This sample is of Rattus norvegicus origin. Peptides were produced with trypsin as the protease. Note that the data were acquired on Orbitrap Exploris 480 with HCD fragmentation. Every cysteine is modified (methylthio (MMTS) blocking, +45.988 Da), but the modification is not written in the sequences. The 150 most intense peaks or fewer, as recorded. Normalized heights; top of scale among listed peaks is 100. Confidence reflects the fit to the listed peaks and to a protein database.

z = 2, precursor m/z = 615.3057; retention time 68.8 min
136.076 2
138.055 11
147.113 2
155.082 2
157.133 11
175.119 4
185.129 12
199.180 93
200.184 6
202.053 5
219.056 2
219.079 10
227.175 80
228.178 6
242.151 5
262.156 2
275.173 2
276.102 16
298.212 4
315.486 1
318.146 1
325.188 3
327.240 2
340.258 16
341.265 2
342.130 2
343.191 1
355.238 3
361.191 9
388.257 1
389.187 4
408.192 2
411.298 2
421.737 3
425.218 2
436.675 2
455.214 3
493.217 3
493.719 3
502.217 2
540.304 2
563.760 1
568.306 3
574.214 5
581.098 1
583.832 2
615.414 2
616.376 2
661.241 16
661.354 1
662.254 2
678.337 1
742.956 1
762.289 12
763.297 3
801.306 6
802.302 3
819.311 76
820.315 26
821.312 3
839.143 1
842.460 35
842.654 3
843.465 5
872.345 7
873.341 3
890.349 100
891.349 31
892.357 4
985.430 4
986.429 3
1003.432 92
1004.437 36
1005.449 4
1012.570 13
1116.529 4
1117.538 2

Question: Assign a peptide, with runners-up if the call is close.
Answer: LIIAGTSCYSR
Match confidence: 99%

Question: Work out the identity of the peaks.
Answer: 136.076 (imm(Y)), 157.133 (IA-CO internal), 175.119 (y1), 185.129 (IA internal), 199.180 (a2), 200.184 (a2 isotope), 227.175 (b2), 228.178 (b2 isotope), 242.151 (IAG internal), 298.212 (IIA internal), 340.258 (b3), 341.265 (b3 isotope), 408.192 (y3-NH3), 411.298 (b4), 425.218 (y3), 436.675 (y8-H2O++), 493.217 (y9-H2O++), 493.719 (y9-H2O++ isotope), 502.217 (y9++), 574.214 (y4), 661.241 (y5), 762.289 (y6), 763.297 (y6 isotope), 801.306 (y7-H2O), 802.302 (y7-H2O isotope), 819.311 (y7), 820.315 (y7 isotope), 821.312 (y7 2nd isotope), 872.345 (y8-H2O), 873.341 (y8-H2O isotope), 890.349 (y8), 891.349 (y8 isotope), 892.357 (y8 2nd isotope), 985.430 (y9-H2O), 986.429 (y9-H2O isotope), 1003.432 (y9), 1004.437 (y9 isotope), 1005.449 (y9 2nd isotope), 1116.529 (y10), 1117.538 (y10 isotope)
Probably co-isolated: AM[+15.9949]GLPEDLIQK [z=2] - 147.113 (y1), 219.079 (b2), 275.173 (y2), 276.102 (b3), 388.257 (y3), 389.187 (b4), 842.460 (y7), 1012.570 (y9)